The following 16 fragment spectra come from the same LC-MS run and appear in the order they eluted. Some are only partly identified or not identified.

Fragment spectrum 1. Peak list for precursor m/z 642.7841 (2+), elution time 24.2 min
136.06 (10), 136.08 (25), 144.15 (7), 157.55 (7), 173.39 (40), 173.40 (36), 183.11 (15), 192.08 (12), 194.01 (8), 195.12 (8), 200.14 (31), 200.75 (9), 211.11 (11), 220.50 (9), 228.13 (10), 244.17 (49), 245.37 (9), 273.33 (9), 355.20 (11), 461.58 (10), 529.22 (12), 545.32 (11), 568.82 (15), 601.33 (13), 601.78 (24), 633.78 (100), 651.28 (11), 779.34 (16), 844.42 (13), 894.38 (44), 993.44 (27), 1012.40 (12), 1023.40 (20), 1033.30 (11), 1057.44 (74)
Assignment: QVYDQM[Oxidation]MEPK, probability 55%; alternatively QVYDQMM[Oxidation]EPK, probability 45%
The fragments leave the site open.
Ions assigned (first sequence): y2 +PK (244.17), y5 +M[Oxidation]ME (651.28), y6 +Q (779.34), y7 +D (894.38), y8 +Y (1057.44), y8++ (529.22), b2 +QV (228.13), y3-H2O (355.20), y8-CH4SO (993.44), b2-NH3 (211.11), b8-H2O (1023.40), a2 (200.14), prec-H2O++ (633.78), imm. Y (136.08)

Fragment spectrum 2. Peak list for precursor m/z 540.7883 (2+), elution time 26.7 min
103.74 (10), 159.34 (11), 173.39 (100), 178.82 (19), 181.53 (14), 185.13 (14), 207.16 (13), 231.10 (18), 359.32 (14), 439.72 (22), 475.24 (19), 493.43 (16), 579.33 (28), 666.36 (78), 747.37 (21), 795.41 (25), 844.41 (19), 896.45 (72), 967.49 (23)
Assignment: LATESGAYIR, probability 99%
Monoisotopic mass: 1079.5611 Da
Mass error: +0.9 ppm
Ions assigned: y5 (579.33), y6 +S (666.36), y7 +E (795.41), y8 +T (896.45), y9 +A (967.49), b2 +LA (185.13), y8-H2O++ (439.72), y9-H2O++ (475.24), int(TE) (231.10)

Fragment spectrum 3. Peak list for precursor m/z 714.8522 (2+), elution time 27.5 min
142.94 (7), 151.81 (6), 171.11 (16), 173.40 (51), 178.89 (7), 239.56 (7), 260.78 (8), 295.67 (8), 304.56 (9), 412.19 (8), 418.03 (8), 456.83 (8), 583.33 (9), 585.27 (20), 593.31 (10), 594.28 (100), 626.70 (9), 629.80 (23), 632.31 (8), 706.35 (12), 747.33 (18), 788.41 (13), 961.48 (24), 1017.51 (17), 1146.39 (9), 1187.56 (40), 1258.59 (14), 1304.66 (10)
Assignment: VAAPETLDDDQVR, probability 90%
Monoisotopic mass: 1427.6892 Da
Mass error: +0.4 ppm
Ions assigned: y5 (632.31), y6 +D (747.33), y8 +TL (961.48), y10 +PE (1187.56), y10++ (594.28), y11 +A (1258.59), y11++ (629.80), b2 +VA (171.11), y10-H2O++ (585.27)

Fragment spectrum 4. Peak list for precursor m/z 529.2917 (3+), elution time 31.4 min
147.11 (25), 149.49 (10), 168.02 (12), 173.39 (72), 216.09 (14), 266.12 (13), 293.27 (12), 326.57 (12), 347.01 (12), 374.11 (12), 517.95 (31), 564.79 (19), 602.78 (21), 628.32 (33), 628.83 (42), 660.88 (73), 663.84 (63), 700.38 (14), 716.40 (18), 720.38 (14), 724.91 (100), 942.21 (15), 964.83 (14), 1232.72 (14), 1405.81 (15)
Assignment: HQFGRPIGSFQAIK, probability 90%
Monoisotopic mass: 1584.8525 Da
Mass error: +0.5 ppm
Ions assigned: y1 +K (147.11), y12++ (660.88), y13++ +Q (724.91), b11++ (628.32), b12++ +A (663.84), b13++ +I (720.38), y13-NH3++ (716.40), b11++ M+1 (628.83)

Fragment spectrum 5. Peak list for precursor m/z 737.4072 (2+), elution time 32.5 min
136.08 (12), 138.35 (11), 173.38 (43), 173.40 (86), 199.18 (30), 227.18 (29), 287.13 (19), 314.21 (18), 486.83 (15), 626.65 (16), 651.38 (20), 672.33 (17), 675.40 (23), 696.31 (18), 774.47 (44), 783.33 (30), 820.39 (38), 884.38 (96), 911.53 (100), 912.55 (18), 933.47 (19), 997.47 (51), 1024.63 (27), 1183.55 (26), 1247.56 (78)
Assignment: TANYLHVAVGSTIK, probability 90%
Monoisotopic mass: 1472.7987 Da
Mass error: +0.8 ppm
Ions assigned: y7 (675.40), y8 +V (774.47), y9 +H (911.53), y10 +L (1024.63), y12++ +NY (651.38), b3 +TAN (287.13), imm. Y (136.08)

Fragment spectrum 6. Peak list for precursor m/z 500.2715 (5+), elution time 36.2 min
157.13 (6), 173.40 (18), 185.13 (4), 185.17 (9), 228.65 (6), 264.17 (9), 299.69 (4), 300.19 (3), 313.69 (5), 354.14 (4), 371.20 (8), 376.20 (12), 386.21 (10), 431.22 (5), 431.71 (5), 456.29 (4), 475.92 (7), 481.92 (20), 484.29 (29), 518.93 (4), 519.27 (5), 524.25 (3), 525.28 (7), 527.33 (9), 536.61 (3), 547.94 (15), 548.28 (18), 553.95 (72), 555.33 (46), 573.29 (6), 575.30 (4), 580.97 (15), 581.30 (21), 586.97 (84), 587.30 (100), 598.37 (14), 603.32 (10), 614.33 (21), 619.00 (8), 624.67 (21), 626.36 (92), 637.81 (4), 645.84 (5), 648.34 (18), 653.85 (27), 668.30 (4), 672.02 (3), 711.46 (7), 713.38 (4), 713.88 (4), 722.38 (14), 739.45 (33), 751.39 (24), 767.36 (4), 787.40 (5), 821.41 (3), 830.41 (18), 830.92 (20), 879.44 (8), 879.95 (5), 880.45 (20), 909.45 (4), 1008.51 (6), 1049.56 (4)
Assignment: VRDLAALVSEHTGVGIQHLDNPR, probability 99%
Monoisotopic mass: 2496.3197 Da
Mass error: +0.6 ppm
Ions assigned: y3 +NPR (386.21), y5 +LD (614.33), y6 +H (751.39), y6++ (376.20), y7 +Q (879.44), y9 +GI (1049.56), y9++ (525.28), y11++ +GV (603.32), y12++ +T (653.85), y13++ +H (722.38), y13+++ (481.92), y15++ +SE (830.41), y15+++ (553.95), y16++ +V (879.95), y16+++ (586.97), y17+++ +L (624.67), y18+++ +A (648.34), y19+++ +A (672.02), b3 +VRD (371.20), b4 +L (484.29), b5 +A (555.33), b6 +A (626.36), b6++ (313.69), b7 +L (739.45), y7-H2O++ (431.22), y7-NH3++ (431.71), y13-H2O++ (713.38), y15-H2O++ (821.41), a4 (456.29), a5 (527.33), a6 (598.37), int(LA-CO) (157.13), int(LA) (185.13), int(LVS) (300.19), int(SEH) (354.14), y16+++ M+1 (587.30), y13-H2O++ M+1 (713.88), y15++ M+1 (830.92)

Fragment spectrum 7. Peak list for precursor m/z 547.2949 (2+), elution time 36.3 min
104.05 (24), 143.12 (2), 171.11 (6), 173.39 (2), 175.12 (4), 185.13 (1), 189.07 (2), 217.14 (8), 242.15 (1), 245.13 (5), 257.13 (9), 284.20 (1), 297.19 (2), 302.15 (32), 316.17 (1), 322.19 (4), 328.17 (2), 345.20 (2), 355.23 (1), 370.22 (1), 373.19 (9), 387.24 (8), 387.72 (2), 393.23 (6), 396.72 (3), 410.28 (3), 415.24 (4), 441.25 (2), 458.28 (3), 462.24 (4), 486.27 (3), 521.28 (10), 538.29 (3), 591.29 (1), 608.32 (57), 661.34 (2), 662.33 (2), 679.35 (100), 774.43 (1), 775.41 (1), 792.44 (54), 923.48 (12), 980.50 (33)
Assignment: LGMLASQAFR, probability 99%
Monoisotopic mass: 1092.5750 Da
Mass error: +0.2 ppm
Ions assigned: y1 +R (175.12), y2 +F (322.19), y3 +A (393.23), y4 +Q (521.28), y5 +S (608.32), y6 +A (679.35), y7 +L (792.44), y7++ (396.72), y8 +M (923.48), y8++ (462.24), y9 +G (980.50), b2 +LG (171.11), b3 +M (302.15), b4 +L (415.24), b5 +A (486.27), y5-NH3 (591.29), y6-H2O (661.34), y7-H2O (774.43), y7-NH3 (775.41), y7-H2O++ (387.72), a2 (143.12), a4 (387.24), a5 (458.28), prec-H2O++ (538.29), int(LA) (185.13), int(GM) (189.07), int(ML-CO) (217.14), int(ML) (245.13), int(MLA) (316.17), int(GMLA) (373.19), imm. M (104.05)

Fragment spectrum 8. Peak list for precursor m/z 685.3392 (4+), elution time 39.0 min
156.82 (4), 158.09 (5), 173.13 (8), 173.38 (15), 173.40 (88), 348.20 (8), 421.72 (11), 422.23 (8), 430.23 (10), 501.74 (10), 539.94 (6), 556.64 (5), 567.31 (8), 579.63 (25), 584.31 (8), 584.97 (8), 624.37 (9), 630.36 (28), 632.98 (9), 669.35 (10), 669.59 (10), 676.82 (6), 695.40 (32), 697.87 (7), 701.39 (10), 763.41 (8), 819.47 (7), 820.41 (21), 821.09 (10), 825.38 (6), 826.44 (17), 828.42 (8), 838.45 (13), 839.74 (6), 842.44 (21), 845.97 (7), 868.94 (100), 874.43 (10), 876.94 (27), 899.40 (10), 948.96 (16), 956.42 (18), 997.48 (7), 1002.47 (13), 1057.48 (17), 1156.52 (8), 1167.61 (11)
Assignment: RPAIWAM[Oxidation]C[Carbamidomethyl]PGGMNISELHAPSLTGR, probability 99%
Monoisotopic mass: 2737.3251 Da
Mass error: +1.0 ppm
Ions assigned: y6 (630.36), y7 +A (701.39), y8 +H (838.45), y11 +SEL (1167.61), y11++ (584.31), y13++ +NI (697.87), y14++ +M (763.41), y16++ +GG (820.41), y17++ +P (868.94), y17+++ (579.63), y18++ +C[Carbamidomethyl] (948.96), y18+++ (632.98), b5 (624.37), b6 +A (695.40), b6++ (348.20), b7 +M[Oxidation] (842.44), b7++ (421.72), b8 +C[Carbamidomethyl] (1002.47), b8++ (501.74), b10 +PG (1156.52), y1-NH3 (158.09)

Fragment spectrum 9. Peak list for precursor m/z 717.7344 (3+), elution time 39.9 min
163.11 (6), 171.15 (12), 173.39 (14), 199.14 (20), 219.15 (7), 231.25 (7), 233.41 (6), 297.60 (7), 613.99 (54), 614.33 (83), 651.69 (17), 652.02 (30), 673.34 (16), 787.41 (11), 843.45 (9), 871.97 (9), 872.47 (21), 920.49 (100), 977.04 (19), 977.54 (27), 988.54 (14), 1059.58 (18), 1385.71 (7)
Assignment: VVLPGLNIGNQGSLDETLRR, probability 90%
Monoisotopic mass: 2150.1808 Da
Mass error: +0.3 ppm
Ions assigned: y12++ (673.34), y15++ +LNI (843.45), y16++ +G (871.97), y17++ +P (920.49), y17+++ (613.99), y18++ +L (977.04), y18+++ (651.69), b2 +VV (199.14), a2 (171.15), y17+++ M+1 (614.33), y18+++ M+1 (652.02), y18++ M+1 (977.54)

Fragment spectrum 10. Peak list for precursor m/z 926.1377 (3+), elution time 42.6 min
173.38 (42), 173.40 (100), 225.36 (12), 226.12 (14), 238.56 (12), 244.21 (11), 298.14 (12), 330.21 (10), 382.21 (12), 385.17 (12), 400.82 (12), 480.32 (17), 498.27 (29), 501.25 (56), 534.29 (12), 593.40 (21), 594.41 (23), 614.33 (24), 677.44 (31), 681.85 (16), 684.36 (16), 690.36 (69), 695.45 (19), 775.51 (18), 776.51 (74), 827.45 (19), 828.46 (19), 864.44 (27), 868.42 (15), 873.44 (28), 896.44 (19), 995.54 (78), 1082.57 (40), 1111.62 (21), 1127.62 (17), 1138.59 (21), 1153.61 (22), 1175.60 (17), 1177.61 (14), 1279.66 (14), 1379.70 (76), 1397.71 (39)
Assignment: EKIYLYAWASATPEASPANVLPC[Carbamidomethyl]PK, probability 90%
Monoisotopic mass: 2775.3942 Da
Mass error: -1.1 ppm
Ions assigned: y4 (501.25), y5 +L (614.33), y7 +NV (827.45), y9 +PA (995.54), y9++ (498.27), y10 +S (1082.57), y11 +A (1153.61), y13 +PE (1379.70), y13++ (690.36), b4 (534.29), b9 (1138.59), b12 +SAT (1397.71), y13-NH3++ (681.85), b7-NH3 (864.44), int(PEA) (298.14), int(PANV) (382.21), int(PEAS) (385.17)

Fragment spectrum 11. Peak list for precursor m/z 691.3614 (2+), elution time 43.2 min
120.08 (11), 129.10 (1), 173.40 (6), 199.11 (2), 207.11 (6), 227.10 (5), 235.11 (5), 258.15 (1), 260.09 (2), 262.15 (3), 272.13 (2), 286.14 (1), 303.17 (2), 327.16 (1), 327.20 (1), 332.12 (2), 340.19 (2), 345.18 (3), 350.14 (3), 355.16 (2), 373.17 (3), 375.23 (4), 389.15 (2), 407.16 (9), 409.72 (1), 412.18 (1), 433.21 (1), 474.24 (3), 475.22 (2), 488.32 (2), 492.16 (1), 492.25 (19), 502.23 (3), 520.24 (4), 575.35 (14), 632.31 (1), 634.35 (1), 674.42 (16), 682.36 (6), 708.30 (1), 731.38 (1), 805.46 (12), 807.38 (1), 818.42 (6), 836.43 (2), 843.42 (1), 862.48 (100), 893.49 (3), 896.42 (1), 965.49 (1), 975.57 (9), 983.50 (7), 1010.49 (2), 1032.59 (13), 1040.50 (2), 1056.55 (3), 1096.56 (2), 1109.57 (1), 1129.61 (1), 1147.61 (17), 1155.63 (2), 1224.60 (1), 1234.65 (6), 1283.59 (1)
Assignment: FSDGIGMVSILSR, probability 99%
Monoisotopic mass: 1380.7071 Da
Mass error: +0.8 ppm
Ions assigned: y2 +SR (262.15), y3 +L (375.23), y4 +I (488.32), y5 +S (575.35), y6 +V (674.42), y7 +M (805.46), y8 +G (862.48), y9 +I (975.57), y10 +G (1032.59), y11 +D (1147.61), y12 +S (1234.65), b2 +FS (235.11), b3 +D (350.14), b4 +G (407.16), b5 +I (520.24), b7 +GM (708.30), b8 +V (807.38), y11-H2O (1129.61), b3-H2O (332.12), b4-H2O (389.15), b5-H2O (502.23), a2 (207.11), a5 (492.25), prec-H2O++ (682.36), int(SDG) (260.09), int(DGI) (286.14), int(SDGI) (373.17), imm. F (120.08)

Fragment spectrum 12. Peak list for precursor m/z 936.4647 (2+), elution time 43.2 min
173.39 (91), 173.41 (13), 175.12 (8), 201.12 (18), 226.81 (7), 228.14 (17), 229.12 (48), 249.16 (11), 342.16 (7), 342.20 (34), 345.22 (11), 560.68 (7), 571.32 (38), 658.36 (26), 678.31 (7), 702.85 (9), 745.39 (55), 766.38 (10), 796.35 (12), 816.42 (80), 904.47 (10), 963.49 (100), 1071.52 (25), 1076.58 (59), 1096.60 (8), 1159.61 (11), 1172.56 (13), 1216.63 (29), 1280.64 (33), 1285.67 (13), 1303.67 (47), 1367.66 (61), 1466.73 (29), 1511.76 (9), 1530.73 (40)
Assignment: DLIYSGM[Oxidation]LFASSPEGLR, probability 99%
Monoisotopic mass: 1870.9135 Da
Mass error: +0.7 ppm
Ions assigned: y1 +R (175.12), y3 +GL (345.22), y5 +PE (571.32), y6 +S (658.36), y7 +S (745.39), y8 +A (816.42), y9 +F (963.49), y10 +L (1076.58), y12 +GM[Oxidation] (1280.64), y13 +S (1367.66), y14 +Y (1530.73), b2 +DL (229.12), b3 +I (342.20), b7 (796.35), y11-CH4SO (1159.61), y12-CH4SO (1216.63), y13-CH4SO (1303.67), y14-CH4SO (1466.73), a2 (201.12), prec-CH4SO++ (904.47)

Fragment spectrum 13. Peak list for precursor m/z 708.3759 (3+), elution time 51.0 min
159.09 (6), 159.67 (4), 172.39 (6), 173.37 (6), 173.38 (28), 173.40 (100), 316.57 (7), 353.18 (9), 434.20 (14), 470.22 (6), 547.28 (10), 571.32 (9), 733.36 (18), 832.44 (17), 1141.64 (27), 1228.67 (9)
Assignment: EQLAPENISPLVVWLGSDR, probability 90%
Monoisotopic mass: 2122.1059 Da
Mass error: +0.0 ppm
Ions assigned: y4 (434.20), y5 +L (547.28), y6 +W (733.36), y7 +V (832.44), y10 +PLV (1141.64), y10++ (571.32), y11 +S (1228.67), b3-H2O (353.18), imm. W (159.09)

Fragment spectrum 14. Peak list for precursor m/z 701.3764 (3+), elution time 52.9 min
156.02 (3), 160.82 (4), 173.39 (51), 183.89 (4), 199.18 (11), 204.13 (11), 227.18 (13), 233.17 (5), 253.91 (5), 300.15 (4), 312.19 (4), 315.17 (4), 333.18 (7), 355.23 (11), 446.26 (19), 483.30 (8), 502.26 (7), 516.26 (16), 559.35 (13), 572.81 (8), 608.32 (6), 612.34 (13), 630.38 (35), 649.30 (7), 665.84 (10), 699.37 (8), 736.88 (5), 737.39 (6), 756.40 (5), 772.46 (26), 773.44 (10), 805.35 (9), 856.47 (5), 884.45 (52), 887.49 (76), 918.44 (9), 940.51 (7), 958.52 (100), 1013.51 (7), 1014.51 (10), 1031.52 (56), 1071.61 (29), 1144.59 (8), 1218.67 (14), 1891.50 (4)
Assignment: IIQGAESGQFLADAAALLEGK, probability 99%
Monoisotopic mass: 2101.1055 Da
Mass error: +0.9 ppm
Ions assigned: y2 +GK (204.13), y3 +E (333.18), y4 +L (446.26), y5 +L (559.35), y6 +A (630.38), y8 +AA (772.46), y9 +D (887.49), y10 +A (958.52), y11 +L (1071.61), y12 +F (1218.67), b2 +II (227.18), b3 +Q (355.23), b5 +GA (483.30), b6 +E (612.34), b7 +S (699.37), b8 +G (756.40), b9 +Q (884.45), b10 +F (1031.52), b11 +L (1144.59), y3-H2O (315.17), y10-H2O (940.51), y15-H2O++ (736.88), y15-NH3++ (737.39), b10-H2O (1013.51), a2 (199.18)

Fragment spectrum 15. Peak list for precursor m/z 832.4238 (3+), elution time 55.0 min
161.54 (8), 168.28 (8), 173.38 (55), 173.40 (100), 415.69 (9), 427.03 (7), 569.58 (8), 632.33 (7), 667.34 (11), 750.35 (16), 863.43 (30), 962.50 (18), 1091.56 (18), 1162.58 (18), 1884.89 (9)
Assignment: QSGHPTSIGLLGNAAEVIEEMVSR, probability 60%; alternatively something unlisted, probability 40%
Ions assigned: y6 (750.35), y7 +I (863.43), y8 +V (962.50), y9 +E (1091.56), y10 +A (1162.58), b14++ (667.34)

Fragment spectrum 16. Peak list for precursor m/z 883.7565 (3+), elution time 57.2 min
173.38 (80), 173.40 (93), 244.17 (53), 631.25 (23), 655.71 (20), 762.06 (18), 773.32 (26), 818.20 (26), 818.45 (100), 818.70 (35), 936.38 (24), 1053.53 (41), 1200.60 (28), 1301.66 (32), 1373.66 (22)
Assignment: AC[Carbamidomethyl]QEAAAAYLDLATFFEQEYLPK, probability 90%
Monoisotopic mass: 2648.2469 Da
Mass error: +0.3 ppm
Ions assigned: y2 +PK (244.17), y8 (1053.53), y9 +F (1200.60), y10 +T (1301.66), b6 (631.25), b8 +AA (773.32), b9 +Y (936.38)

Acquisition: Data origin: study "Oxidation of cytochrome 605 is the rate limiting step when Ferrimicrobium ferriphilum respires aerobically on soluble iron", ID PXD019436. The sample comes from Ferrimicrobium acidiphilum DSM 19497. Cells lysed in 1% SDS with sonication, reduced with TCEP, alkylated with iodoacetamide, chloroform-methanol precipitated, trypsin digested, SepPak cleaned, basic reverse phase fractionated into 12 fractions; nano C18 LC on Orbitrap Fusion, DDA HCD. Sample details: run type: fraction series; strain: DSM 19497; material: cells; fraction: basic reverse phase fraction 02. Digestion: trypsin. Instrument: Orbitrap Fusion; fragmentation: HCD.